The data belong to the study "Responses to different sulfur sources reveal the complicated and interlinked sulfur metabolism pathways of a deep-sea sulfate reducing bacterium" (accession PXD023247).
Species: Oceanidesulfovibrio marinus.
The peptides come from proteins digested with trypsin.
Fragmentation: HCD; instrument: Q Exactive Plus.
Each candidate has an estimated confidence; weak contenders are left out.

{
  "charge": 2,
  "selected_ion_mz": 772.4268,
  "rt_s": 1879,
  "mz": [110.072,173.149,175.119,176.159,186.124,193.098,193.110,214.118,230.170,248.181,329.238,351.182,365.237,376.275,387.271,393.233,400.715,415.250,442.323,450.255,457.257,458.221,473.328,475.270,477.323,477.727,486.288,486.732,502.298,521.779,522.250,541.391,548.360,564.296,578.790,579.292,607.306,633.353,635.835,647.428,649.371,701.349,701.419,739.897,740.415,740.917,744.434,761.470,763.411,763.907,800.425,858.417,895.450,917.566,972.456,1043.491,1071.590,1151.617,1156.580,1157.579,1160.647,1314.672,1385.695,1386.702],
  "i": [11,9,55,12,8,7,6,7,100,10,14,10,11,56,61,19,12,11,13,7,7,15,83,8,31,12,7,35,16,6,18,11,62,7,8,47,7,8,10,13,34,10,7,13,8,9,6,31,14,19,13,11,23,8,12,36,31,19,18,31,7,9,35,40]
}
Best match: (tmt)-YGGGHVIEDLVR 99%
PTMs: a TMT 6/10/11-plex tag on the N-terminus
Formula: C66[13C]4H111N18[15N]O20
Calculated mass: 1542.8357 Da
Mass error: +2.1 ppm
Intensity explained: 36%
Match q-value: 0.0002
Source protein: Homocysteine biosynthesis enzyme sulfur-incorporation domain-containing protein (DQK91_03270, A0A6P1ZK58)
Taxon: Oceanidesulfovibrio marinus
Neutral mass: 1542.839 Da
Order taken from the database: none
Fragment ions: 230.170 tag ion, 387.271 y3, 175.119 y1, 579.292 b9(2+), 1157.579 b9, 763.907 precursor-17(2+), 1151.617 y11, 393.233 b1, 502.298 y4, 800.425 b6, 400.715 b6(2+), 365.237 a1, 110.072 imm. H, 635.835 b10(2+), 701.349 b5, 564.296 b4, 450.255 b2, 457.257 b7(2+), 521.779 b8(2+)
Probable second peptide in the scan: (tmt)-STGPGGGDGGALGADGVNVATK(tmt), charge 3, m/z 772.75; its peaks: 376.275 y1, 475.270 b3, 477.323 y2, 548.360 y3, 647.428 y4, 761.470 y5, 858.417 b8, 917.566 y7, 972.456 b10, 1043.491 b11, 1156.580 b12, 1160.647 y10